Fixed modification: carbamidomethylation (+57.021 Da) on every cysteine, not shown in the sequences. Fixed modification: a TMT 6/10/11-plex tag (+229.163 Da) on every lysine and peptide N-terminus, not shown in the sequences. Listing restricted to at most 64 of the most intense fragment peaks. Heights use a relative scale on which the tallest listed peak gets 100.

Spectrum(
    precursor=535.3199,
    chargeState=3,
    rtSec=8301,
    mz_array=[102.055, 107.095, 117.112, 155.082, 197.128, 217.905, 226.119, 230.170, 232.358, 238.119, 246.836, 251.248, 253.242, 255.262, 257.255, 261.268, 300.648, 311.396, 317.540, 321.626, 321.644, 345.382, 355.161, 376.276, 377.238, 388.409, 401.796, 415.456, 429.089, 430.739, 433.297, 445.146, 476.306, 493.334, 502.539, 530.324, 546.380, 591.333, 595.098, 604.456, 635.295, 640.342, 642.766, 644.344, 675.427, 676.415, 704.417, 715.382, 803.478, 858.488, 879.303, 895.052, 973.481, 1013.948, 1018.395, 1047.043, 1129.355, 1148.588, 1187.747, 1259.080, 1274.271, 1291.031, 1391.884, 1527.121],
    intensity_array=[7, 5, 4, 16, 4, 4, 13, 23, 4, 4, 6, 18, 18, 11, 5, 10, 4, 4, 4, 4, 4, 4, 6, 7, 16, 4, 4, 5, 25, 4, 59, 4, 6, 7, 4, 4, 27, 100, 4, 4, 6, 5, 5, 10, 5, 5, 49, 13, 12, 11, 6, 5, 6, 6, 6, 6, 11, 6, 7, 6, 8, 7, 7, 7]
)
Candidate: FVDLPGAEIGK, very high
Modifications: only the fixed ones | Formula: C69[13C]8H124N14[15N]2O20 | Bonds covered: 10 of 10 | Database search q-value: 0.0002 | Protein match: Bifunctional glutamate/proline--tRNA ligase (A0A3Q2GC26) | Precursor neutral mass: 1602.938 Da | Order not shown by the fragments: none
Fragment ions: 102.055: imm. E, 155.082: int(PG), 226.119: int(PGA), 230.170: intact tag, 355.161: int(PGAE), 376.276: y(1), 377.238: b(1), 433.297: y(2), 476.306: b(2), 546.380: y(3), 591.333: b(3), 675.427: y(4), 704.417: b(4), 803.478: y(6), 858.488: b(6)

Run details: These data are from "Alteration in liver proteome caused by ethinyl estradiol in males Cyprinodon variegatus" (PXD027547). The sample derives from Cyprinodon variegatus. The sample: run type: fraction series; material: liver; sex: male; TMT mix: 5 ethinyl estradiol 100 ng/L pools and 5 solvent control (DMSO) pools; time: 7 days exposure. Protease for the digest: trypsin. Instrument: LTQ Orbitrap Elite.